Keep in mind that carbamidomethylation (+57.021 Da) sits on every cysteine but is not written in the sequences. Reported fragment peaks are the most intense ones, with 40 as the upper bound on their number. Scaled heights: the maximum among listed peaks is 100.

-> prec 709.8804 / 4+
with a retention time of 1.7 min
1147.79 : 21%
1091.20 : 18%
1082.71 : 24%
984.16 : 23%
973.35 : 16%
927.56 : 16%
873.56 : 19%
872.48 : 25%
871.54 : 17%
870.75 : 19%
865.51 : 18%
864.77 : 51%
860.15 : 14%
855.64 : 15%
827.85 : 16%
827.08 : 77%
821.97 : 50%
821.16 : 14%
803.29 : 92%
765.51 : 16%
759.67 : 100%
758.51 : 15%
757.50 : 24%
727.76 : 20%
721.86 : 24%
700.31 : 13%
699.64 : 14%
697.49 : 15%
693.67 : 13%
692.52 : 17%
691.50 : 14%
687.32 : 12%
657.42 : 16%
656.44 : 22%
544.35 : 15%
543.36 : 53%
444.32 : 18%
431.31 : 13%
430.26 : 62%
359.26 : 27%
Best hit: IIEVQGTAEGEPFSHEELLTLLALAR
Confidence: probable, 90%
PTMs: none; Matched intensity: 34%; Bonds covered: 9 of 25; Precursor neutral mass: 2835.492 Da; Order not shown by the fragments: I1-T7, A8-E11, P12-E17, L24-R26
Fragment ions:
359.26  y3
430.26  y4
431.31  y4+i
543.36  y5
544.35  y5+i
656.44  y6
699.64  y19³⁺
757.50  y7
758.51  y7+i
855.64  y15²⁺
870.75  y24³⁺ or y8
927.56  b17²⁺
984.16  b18²⁺
1091.20  b20²⁺
1147.79  b21²⁺

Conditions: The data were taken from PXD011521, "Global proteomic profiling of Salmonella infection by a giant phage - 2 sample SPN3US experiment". Protease: trypsin. Source instrument: LTQ Orbitrap Velos. Fragment masses are of low resolution, good to about 0.5 m/z.